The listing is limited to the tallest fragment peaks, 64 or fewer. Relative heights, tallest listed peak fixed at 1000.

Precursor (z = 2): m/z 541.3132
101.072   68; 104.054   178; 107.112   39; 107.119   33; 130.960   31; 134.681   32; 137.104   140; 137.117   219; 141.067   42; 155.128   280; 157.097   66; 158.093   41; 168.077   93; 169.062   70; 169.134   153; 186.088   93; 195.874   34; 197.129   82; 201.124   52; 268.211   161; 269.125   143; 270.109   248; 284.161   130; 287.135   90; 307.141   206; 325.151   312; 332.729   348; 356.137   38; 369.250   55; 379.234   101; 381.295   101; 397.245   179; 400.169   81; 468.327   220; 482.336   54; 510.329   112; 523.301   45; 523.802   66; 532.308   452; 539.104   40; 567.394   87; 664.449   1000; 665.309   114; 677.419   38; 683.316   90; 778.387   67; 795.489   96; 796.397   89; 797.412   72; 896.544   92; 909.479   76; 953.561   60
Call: QGTMPVSLLK[Label:13C(6)15N(2)], probability 0.99
Modifications: a heavy SILAC label on K10; Monoisotopic mass: 1080.6093 Da; Error: +2.4 ppm; Matched intensity: 76%; Backbone bonds with an ion: 9 of 9; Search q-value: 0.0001; Measured neutral mass: 1080.612 Da; Order taken from the database: none
Labelled peaks:
101.072   68 <a1>; 104.054   178 <immonium M>; 107.112   39 <?>; 107.119   33 <?>; 130.960   31 <?>; 134.681   32 <?>; 137.104   140 <?>; 137.117   219 <y1-H2O>; 141.067   42 <?>; 155.128   280 <y1>; 157.097   66 <?>; 158.093   41 <a2>; 168.077   93 <b2-H2O>; 169.062   70 <b2-NH3>; 169.134   153 <internal PV-CO>; 186.088   93 <b2>; 195.874   34 <?>; 197.129   82 <internal PV>; 201.124   52 <internal SL>; 268.211   161 <y2>; 269.125   143 <b3-H2O>; 270.109   248 <b3-NH3>; 284.161   130 <internal PVS>; 287.135   90 <b3>; 307.141   206 <?>; 325.151   312 <?>; 332.729   348 <y6²⁺>; 356.137   38 <?>; 369.250   55 <?>; 379.234   101 <?>; 381.295   101 <y3>; 397.245   179 <internal PVSL>; 400.169   81 <b4-H2O>; 468.327   220 <y4>; 482.336   54 <?>; 510.329   112 <internal PVSLL>; 523.301   45 <?>; 523.802   66 <?>; 532.308   452 <precursor-H2O²⁺>; 539.104   40 <?>; 567.394   87 <y5>; 664.449   1000 <y6>; 665.309   114 <?>; 677.419   38 <?>; 683.316   90 <b7-H2O>; 778.387   67 <?>; 795.489   96 <y7>; 796.397   89 <b8-H2O>; 797.412   72 <?>; 896.544   92 <y8>; 909.479   76 <b9-H2O>; 953.561   60 <y9>

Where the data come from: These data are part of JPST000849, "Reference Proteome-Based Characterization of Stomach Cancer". The sample under study is from Homo sapiens. Sample conditions: strain: MKN-74; material: cells; health: stomach cancer; fraction: fraction 7. The enzyme used for digestion was trypsin. Setup: Q Exactive, HCD.